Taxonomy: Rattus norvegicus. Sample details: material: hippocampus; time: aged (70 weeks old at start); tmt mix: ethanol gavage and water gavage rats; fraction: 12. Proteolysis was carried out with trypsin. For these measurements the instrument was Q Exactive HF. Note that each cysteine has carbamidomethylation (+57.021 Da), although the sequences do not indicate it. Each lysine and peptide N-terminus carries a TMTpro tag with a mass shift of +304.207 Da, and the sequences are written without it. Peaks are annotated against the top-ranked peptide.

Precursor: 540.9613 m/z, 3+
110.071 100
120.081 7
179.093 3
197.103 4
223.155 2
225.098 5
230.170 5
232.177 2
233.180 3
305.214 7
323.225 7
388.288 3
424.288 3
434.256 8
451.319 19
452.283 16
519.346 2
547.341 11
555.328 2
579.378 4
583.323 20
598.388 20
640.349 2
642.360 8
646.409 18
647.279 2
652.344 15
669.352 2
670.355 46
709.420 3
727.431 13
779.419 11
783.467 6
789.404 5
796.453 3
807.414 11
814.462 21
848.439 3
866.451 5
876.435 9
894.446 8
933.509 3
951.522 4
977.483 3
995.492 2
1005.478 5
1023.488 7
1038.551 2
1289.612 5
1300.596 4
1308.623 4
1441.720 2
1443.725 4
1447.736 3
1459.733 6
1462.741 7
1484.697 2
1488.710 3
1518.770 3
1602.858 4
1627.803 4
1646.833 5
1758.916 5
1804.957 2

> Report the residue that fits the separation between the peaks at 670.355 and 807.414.
The step is 137.059; histidine (H) has residue mass 137.059 and matches it.

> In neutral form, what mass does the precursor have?
1619.862 Da [(m/z − 1.00728) × 3].

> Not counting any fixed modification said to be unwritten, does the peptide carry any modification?
No, none to report.

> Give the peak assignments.
110.071 [Imm-H] | 120.081 [Imm-F] | 197.103 [internal SH-CO] | 225.098 [internal SH] | 305.214 [tag ion] | 424.288 [a1] | 451.319 [y1] | 452.283 [b1] | 555.328 [a2] | 583.323 [b2] | 598.388 [y2] | 642.360 [a3] | 652.344 [b3-H2O] | 670.355 [b3] | 709.420 [y3-H2O] | 727.431 [y3] | 779.419 [a4] | 789.404 [b4-H2O] | 796.453 [y4-H2O] | 807.414 [b4] | 814.462 [y4] | 866.451 [a5] | 876.435 [b5-H2O] | 894.446 [b5] | 933.509 [y5-H2O] | 951.522 [y5] | 995.492 [a6] | 1005.478 [b6-H2O] | 1023.488 [b6] | 1038.551 [y6]

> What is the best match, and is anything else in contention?
FMSHSEFK (99%)

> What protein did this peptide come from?
Stalled ribosome sensor GCN1 (Gcn1, F1LRI5), residues 252 to 259.

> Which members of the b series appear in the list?
b1, b2, b3, b4, b5 and b6.

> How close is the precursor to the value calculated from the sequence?
Error -0.4 ppm vs. calculated m/z 540.9615.